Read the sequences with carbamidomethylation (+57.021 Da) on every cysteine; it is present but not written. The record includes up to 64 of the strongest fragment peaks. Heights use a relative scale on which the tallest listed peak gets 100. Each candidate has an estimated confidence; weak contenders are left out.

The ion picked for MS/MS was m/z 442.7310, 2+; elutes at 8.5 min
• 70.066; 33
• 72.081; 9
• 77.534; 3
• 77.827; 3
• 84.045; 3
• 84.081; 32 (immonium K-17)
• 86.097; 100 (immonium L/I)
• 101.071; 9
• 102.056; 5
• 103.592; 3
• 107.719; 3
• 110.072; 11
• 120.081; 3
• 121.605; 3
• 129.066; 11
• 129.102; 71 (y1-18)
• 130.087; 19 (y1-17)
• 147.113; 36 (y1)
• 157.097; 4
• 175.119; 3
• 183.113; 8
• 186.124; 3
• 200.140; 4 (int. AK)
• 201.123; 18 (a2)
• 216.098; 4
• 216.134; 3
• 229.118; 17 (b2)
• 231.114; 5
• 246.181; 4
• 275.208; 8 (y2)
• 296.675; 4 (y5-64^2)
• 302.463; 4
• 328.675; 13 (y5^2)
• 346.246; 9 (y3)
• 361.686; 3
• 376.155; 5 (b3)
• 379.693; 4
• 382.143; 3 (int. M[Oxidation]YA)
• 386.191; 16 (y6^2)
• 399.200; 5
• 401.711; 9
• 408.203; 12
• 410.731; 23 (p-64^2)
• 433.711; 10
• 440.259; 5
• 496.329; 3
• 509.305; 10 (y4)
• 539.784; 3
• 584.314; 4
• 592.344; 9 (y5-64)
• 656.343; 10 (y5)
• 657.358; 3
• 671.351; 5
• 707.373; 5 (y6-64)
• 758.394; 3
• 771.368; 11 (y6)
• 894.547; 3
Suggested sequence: LDM[Oxidation]YAKK
Assignment confidence: 0.99
Could also be: none found
Chemical formula: C39H65N9O12S; Monoisotopic mass: 883.4473 Da; Precursor mass error: +0.1 ppm; Bonds covered: 6 of 6; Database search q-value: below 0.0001; Precursor neutral mass: 883.447 Da; Order taken from the database: none

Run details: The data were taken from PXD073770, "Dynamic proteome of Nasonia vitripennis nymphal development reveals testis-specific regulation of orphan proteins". Sample origin: Nasonia vitripennis. Digestion enzyme: trypsin. Run on Q Exactive HF.